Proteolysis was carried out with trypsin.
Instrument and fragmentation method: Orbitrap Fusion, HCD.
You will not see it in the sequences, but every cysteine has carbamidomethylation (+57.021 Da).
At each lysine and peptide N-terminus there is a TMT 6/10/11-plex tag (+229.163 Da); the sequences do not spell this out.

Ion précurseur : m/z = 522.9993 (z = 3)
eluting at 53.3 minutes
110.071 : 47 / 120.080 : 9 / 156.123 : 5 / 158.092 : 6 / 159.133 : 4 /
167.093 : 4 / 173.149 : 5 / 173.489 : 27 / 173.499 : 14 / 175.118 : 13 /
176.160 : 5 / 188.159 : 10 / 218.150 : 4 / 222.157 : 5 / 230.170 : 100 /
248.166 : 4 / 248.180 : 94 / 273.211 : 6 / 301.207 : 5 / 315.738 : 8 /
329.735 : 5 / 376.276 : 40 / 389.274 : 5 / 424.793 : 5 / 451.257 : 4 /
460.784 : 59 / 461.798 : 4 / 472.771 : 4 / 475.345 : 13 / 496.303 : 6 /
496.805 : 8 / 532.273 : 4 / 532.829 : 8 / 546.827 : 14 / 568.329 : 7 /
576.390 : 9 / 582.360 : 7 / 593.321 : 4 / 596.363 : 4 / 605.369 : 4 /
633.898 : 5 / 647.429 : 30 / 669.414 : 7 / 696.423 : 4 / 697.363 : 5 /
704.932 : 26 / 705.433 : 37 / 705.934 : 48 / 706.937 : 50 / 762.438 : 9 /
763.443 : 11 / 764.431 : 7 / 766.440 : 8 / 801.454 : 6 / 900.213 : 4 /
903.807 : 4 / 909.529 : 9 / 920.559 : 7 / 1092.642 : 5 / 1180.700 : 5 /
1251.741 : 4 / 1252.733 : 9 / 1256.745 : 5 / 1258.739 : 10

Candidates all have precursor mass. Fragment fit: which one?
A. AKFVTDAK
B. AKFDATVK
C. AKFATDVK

B - AKFDATVK. The b and y ion matches total 6 for A, 14 for B and 9 for C.

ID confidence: high, 99%
Peak annotations:
| m/z | ion |
|---|---|
| 120.080 | Imm-F |
| 230.170 | whole tag |
| 273.211 | a1 |
| 301.207 | b1 |
| 329.735 | b2++ |
| 376.276 | y1 |
| 460.784 | b4++ |
| 475.345 | y2 |
| 496.303 | b5++ |
| 546.827 | b6++ |
| 576.390 | y3 |
| 596.363 | b7++ |
| 633.898 | y7++ |
| 647.429 | y4 |
| 909.529 | y6 |
| 920.559 | b4 |
| 1092.642 | b6 |